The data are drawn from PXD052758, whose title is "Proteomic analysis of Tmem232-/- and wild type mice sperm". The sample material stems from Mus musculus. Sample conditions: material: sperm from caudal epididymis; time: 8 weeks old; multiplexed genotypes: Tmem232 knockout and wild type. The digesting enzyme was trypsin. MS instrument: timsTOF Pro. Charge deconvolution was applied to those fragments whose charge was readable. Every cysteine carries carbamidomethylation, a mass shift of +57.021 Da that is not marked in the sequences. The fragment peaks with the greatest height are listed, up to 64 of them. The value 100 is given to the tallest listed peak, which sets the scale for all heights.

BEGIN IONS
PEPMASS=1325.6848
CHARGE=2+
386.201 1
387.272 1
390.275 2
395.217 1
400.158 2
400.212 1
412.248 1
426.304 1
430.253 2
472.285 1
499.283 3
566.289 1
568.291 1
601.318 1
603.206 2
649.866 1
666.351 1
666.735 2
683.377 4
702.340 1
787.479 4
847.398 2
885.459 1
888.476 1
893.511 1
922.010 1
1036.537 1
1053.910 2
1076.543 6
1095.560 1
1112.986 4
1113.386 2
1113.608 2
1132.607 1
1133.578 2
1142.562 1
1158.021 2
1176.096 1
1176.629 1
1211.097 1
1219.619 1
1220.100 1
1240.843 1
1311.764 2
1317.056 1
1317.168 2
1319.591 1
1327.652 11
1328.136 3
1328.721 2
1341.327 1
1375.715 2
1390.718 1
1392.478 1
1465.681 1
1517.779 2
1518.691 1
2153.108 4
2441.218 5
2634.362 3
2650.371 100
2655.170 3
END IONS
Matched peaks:
mz,ion
387.272,y3 +IVR
787.479,y7
1132.607,y10 +SEE
1076.543,y19^2+
1176.096,y21^2+ +QA
1219.619,y22^2+ +S
499.283,b5
683.377,b7 +PS
893.511,b9 +PL
1390.718,y12-18
1211.097,y22-17^2+
666.351,b7-17
1317.168,p-17^2+
2650.371,p
Proposed sequence: VLSQAPSPLYSVEFSEEPFGVIVR
Probability: 90%
Next best: none in contention
Modified residues: none; Calculated monoisotopic mass: 2649.3690 Da; Precursor error: -5.3 ppm; Cleavages seen: 8 of 23; Taxon: Mus musculus; Measured neutral mass: 2649.355 Da; Order not fixed by the main ion series: V1-L2, Q4-A5, P6-S7, P8-L9, Y10-F14, S15-E17, P18-V21, I22-R24